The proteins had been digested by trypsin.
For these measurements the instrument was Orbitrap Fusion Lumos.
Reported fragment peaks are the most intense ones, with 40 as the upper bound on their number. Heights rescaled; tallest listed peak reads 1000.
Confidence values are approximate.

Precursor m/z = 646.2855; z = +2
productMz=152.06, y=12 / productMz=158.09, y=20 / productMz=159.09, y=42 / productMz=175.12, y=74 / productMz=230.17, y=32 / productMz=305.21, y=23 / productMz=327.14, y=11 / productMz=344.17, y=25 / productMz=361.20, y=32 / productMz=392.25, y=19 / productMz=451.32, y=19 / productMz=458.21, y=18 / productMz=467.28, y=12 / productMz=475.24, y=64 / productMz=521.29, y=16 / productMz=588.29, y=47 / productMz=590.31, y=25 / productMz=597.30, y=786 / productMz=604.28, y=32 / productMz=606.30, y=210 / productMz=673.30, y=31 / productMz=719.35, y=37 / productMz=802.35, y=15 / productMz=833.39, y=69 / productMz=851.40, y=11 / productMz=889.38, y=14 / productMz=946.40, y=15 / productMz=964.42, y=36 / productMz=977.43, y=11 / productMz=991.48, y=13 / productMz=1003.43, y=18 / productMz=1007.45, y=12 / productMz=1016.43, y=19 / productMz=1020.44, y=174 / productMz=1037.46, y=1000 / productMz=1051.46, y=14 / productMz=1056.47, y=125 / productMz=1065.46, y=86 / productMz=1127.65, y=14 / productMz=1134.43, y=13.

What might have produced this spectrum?
(tmtpro)-SES(ph)ENWR, confident

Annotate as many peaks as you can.
158.09 y1-NH3 | 159.09 W immonium | 175.12 y1 | 305.21 whole tag | 344.17 y2-NH3 | 361.20 y2 | 392.25 b1 | 458.21 y3-NH3 | 475.24 y3 | 521.29 b2 | 590.31 b3-H3PO4 | 597.30 p-H3PO4++ | 604.28 y4 | 673.30 y5-H3PO4 | 719.35 b4-H3PO4 | 802.35 y6-H3PO4 | 833.39 b5-H3PO4

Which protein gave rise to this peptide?
GRB10-interacting GYF protein 2 (Gigyf2, Q6Y7W8), residues 200 to 206.

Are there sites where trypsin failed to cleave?
No site was missed.

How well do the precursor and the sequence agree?
The error is -0.1 ppm, given a calculated m/z of 646.2856.